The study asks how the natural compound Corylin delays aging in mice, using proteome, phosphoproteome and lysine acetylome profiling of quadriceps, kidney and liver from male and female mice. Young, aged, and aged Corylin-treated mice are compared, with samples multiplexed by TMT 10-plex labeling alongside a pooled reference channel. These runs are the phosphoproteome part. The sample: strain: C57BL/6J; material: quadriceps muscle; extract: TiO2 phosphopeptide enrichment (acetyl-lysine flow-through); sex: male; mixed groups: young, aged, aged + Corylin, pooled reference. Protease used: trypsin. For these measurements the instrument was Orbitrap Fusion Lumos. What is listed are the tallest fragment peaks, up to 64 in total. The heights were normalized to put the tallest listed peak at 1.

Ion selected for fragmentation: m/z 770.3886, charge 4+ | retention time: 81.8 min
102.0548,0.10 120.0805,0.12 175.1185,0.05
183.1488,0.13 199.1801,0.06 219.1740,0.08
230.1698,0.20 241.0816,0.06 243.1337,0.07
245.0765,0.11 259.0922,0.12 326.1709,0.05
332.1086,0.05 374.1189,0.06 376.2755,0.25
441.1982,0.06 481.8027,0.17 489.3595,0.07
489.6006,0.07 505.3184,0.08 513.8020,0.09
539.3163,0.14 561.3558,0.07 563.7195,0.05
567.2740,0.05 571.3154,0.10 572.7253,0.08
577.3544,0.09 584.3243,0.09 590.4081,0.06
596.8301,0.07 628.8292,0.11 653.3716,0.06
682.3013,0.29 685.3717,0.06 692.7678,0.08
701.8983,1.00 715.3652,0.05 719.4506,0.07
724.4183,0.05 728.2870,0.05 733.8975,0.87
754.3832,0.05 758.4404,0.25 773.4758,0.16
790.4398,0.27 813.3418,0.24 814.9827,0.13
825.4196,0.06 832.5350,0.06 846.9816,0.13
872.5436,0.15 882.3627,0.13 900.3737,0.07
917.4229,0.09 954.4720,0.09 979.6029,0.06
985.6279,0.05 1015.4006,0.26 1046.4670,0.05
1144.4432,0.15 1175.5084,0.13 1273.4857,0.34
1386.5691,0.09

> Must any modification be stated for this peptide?
Yes. Modification list: a TMT 6/10/11-plex tag on the N-terminus, phosphorylation on S1, oxidation on M20 and a TMT 6/10/11-plex tag on K21.

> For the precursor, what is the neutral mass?
Subtract 1.00728 from the m/z and multiply the result by 4: 3077.525 Da.

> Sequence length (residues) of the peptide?
22 amino acid residues.

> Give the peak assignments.
175.1185: y1+ +R
513.8020: y6++
571.3154: y7++ +D
628.8292: y8++ +D
685.3717: y9++ +I
733.8975: y10++ +P
489.6006: y10+++
790.4398: y11++ +L
846.9816: y12++ +L
567.2740: b3+ +[TMT6plex]-S[Phospho]LG
682.3013: b4+ +D
813.3418: b5+ +M
900.3737: b6+ +S
1015.4006: b7+ +D
1144.4432: b8+ +E
1273.4857: b9+ +E
1386.5691: b10+ +L
481.8027: y6-CH4SO++
539.3163: y7-CH4SO++
596.8301: y8-CH4SO++
653.3716: y9-CH4SO++
701.8983: y10-CH4SO++
758.4404: y11-CH4SO++
814.9827: y12-CH4SO++
584.3243: b4-H3PO4+
715.3652: b5-H3PO4+
882.3627: b6-H2O+
917.4229: b7-H3PO4+
1046.4670: b8-H3PO4+
1175.5084: b9-H3PO4+
754.3832: prec-CH4SO++++
241.0816: internal EE-H2O
243.1337: internal EL
245.0765: internal DE
259.0922: internal EE
326.1709: internal PID
332.1086: internal SDE
374.1189: internal DEE
441.1982: internal PIDD
102.0548: immonium E
230.1698: cleaved tag

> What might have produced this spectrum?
{"[TMT6plex]-S[Phospho]LGDMSDEELLLPIDDYLAM[Oxidation]K[TMT6plex]R": 0.99}